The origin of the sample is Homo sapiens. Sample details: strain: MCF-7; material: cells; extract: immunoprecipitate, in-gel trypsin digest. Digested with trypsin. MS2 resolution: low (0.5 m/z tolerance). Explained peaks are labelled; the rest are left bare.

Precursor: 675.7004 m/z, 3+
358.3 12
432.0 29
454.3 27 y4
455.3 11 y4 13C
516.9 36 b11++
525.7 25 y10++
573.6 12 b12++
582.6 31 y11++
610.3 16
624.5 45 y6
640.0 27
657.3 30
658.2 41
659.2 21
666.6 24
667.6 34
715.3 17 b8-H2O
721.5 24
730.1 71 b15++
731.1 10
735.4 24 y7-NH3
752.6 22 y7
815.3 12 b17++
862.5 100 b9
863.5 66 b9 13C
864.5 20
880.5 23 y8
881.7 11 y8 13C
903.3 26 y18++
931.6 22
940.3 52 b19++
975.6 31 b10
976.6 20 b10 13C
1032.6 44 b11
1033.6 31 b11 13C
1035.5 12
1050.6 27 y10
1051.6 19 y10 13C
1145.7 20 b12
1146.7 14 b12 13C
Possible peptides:
- (+26.02)-HGPAGTSVELGLQQGIGLHK (0.80)
Precursor neutral mass: 2024.079 Da